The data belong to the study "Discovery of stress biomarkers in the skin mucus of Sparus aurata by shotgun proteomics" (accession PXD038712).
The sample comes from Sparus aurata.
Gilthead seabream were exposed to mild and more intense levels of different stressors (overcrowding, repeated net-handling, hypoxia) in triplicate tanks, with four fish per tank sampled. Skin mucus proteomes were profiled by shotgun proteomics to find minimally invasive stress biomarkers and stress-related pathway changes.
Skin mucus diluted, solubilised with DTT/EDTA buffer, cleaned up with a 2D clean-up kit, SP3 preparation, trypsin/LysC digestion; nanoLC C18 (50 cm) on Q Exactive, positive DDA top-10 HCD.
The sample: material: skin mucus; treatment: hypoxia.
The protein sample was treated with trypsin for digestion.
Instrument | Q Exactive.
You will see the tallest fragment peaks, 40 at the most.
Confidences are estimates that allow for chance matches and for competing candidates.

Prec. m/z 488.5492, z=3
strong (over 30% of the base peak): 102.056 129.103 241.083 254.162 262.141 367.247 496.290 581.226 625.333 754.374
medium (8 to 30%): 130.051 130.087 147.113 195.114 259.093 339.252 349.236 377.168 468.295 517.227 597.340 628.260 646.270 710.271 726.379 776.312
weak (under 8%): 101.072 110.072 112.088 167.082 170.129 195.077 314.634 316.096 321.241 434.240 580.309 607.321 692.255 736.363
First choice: RPIEEEEGM[+15.9949]DDK
Match probability: 0.99
PTMs: oxidation on M9
Molecular formula: C58H94N16O26S
Theoretical neutral mass: 1462.6246 Da
Error: +0.8 ppm
Explained intensity: 86%
Backbone bonds with an ion: 9 of 11
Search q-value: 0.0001
Protein: Interleukin enhancer binding factor 3b (ILF3, A0A671Y3T2)
Location: 367-378
Species: Sparus aurata
Precursor neutral mass: 1462.626 Da
Fragment ions:
102.056 → immonium E
112.088 → immonium R-NH3
129.103 → y1-H2O
130.087 → y1-NH3
147.113 → y1
241.083 → internal-EE-H2O
254.162 → b2
259.093 → internal-EE
262.141 → y2
339.252 → a3
349.236 → b3-H2O
367.247 → b3
377.168 → y3
468.295 → a4
496.290 → b4
517.227 → y5-CH4SO
581.226 → y5
597.340 → a5
607.321 → b5-H2O
625.333 → b5
646.270 → y6-CH4SO
692.255 → y6-H2O
710.271 → y6
726.379 → a6
736.363 → b6-H2O
754.374 → b6